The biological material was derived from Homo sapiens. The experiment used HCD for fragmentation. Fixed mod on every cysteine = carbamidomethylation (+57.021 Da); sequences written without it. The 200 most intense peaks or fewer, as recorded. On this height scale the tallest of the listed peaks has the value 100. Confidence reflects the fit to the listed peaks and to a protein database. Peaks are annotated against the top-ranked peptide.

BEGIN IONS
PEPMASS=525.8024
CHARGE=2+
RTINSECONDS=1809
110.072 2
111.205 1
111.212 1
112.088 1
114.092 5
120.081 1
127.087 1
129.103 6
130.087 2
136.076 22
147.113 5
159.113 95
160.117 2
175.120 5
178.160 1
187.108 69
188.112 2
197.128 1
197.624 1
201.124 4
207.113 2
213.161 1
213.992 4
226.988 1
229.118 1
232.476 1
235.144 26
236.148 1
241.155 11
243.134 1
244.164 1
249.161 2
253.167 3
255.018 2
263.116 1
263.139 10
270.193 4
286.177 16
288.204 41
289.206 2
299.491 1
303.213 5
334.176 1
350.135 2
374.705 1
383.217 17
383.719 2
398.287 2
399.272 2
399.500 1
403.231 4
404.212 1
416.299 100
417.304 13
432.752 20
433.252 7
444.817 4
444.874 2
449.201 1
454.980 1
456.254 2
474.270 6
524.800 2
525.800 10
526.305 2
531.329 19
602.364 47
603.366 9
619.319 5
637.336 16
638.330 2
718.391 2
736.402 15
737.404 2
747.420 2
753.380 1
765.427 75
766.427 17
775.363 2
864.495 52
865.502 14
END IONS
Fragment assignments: 112.088 -> imm(R-NH3) | 129.103 -> y1-H2O | 130.087 -> y1-NH3 | 136.076 -> imm(Y) | 147.113 -> y1 | 159.113 -> a2 | 160.117 -> a2 13C | 187.108 -> b2 | 188.112 -> b2 13C | 201.124 -> DI-CO internal | 229.118 -> DI internal | 235.144 -> VY-CO internal | 236.148 -> VY-CO internal 13C | 263.139 -> VY internal | 270.193 -> IR internal | 286.177 -> b3 | 303.213 -> y2 | 334.176 -> VYA internal | 350.135 -> YAD internal | 374.705 -> y6-NH3++ | 383.217 -> y6++ | 383.719 -> y6++ 13C | 398.287 -> y3-H2O | 399.272 -> y3-NH3 | 416.299 -> y3 | 417.304 -> y3 13C | 432.752 -> y7++ | 433.252 -> y7++ 13C | 449.201 -> VYAD internal | 456.254 -> ADIR internal | 525.800 -> parent++ | 526.305 -> parent++ 13C | 531.329 -> y4 | 602.364 -> y5 | 603.366 -> y5 13C | 747.420 -> y6-H2O | 765.427 -> y6 | 766.427 -> y6 13C | 864.495 -> y7 | 865.502 -> y7 13C
Ranked matches:
#1 SVVYADIRK 99%
Modified residues: none
Formula: C47H79N13O14
Precursor mass error: +3.1 ppm
Matched intensity: 81%
Cleavages seen: 7 of 8
Protein: Myelin protein zero-like protein 1 (MPZL1, O95297)
Location: 260-268
Neutral mass: 1049.590 Da
Order not fixed by the main ion series: S1-V2